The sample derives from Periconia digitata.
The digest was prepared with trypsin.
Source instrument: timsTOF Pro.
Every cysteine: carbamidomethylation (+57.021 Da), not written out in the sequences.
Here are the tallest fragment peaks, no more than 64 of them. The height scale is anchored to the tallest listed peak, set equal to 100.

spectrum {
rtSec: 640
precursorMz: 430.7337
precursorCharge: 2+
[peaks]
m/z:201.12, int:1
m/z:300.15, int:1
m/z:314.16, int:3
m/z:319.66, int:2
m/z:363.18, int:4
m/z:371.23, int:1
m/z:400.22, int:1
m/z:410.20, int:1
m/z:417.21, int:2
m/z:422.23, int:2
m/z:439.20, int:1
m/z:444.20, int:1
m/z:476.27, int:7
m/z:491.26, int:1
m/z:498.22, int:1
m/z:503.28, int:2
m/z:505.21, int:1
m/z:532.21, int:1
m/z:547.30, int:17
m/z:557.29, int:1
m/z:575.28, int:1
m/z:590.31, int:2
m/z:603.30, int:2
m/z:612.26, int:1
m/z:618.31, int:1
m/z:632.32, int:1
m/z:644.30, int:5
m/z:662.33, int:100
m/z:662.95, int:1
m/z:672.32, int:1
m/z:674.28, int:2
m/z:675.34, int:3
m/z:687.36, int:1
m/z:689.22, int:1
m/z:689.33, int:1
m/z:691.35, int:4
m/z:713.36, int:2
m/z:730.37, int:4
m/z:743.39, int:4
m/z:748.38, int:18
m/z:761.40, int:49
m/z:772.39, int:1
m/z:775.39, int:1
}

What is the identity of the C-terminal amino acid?
Lysine (K)

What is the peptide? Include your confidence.
  VVDAISEK [firm]

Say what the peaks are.
ion	m/z
y3	363.18
y4	476.27
y5	547.30
y6	662.33
y7	761.40
y7-H2O	743.39

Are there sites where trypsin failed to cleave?
Zero.

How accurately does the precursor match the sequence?
Taking 430.7398 as the calculated m/z, the error equals -14.2 ppm.

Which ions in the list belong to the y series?
y3, y4, y5, y6 and y7.

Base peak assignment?
m/z: 662.33 | Ion: y6 | Description: the last 6 residues (DAISEK), charge 1+